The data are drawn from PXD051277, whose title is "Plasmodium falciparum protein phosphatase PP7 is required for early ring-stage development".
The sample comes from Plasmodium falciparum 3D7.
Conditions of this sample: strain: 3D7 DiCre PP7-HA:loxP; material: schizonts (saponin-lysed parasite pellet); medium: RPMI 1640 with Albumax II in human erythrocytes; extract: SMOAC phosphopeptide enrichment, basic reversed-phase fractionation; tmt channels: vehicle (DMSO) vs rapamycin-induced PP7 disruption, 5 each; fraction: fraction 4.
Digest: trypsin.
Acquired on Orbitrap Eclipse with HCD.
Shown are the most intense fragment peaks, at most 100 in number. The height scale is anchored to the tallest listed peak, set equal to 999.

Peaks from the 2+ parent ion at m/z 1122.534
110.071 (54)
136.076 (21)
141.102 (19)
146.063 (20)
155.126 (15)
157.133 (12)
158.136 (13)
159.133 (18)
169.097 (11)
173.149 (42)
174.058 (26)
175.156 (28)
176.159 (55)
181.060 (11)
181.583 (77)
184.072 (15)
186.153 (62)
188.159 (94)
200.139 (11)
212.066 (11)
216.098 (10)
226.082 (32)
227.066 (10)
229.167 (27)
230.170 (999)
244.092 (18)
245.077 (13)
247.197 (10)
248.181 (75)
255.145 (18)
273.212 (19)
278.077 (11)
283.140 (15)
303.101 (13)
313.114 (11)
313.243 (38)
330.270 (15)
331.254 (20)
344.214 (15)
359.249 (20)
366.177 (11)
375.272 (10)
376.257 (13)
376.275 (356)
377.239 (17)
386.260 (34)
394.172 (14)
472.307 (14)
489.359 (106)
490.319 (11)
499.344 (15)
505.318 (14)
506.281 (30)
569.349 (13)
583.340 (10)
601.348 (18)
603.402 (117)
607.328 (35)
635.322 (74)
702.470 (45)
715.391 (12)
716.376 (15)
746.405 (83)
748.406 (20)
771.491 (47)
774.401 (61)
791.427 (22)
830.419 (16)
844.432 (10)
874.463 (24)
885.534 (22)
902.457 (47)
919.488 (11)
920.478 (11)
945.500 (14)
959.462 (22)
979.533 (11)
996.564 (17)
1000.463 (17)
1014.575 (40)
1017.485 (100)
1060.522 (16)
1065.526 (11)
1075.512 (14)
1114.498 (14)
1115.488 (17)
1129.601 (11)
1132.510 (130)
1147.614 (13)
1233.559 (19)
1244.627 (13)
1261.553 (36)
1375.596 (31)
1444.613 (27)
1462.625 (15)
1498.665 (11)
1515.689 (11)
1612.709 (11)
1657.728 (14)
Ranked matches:
1. (+42.01)-MENK(+229.16)QDDENS(+79.97)VNIK(+229.16) - confident
Calculated monoisotopic mass: 2243.0547 Da
Intensity explained: 63%
Backbone bonds with an ion: 12 of 13
Protein: Ribosomal RNA small subunit methyltransferase NEP1, putative (PF3D7_0821500, Q8IB49)
What each peak is: 230.170 is whole tag; 376.275 is y1; 1132.510 is b7; 603.402 is y3; 489.359 is y2; 1017.485 is b6; 746.405 is a4; 774.401 is b4; 902.457 is b5; 771.491 is y5-H3PO4; 702.470 is y4; 1014.575 is y7-H3PO4; 1261.553 is b8; 1375.596 is b9; 1444.613 is b10-H3PO4; 174.058 is b1; 874.463 is a5; 885.534 is y6-H3PO4; 146.063 is a1; 359.249 is y1-NH3; 1233.559 is a8; 601.348 is ENK(+229.16) internal; 1000.463 is b6-NH3; 1115.488 is b7-NH3; 716.376 is K(+229.16)QDD internal; 1114.498 is b7-H2O; 1657.728 is b12-H3PO4; 303.101 is b2; 1244.627 is y9-H3PO4; 715.391 is NK(+229.16)QD internal; 1129.601 is y8-H3PO4; 583.340 is ENK(+229.16)-H2O internal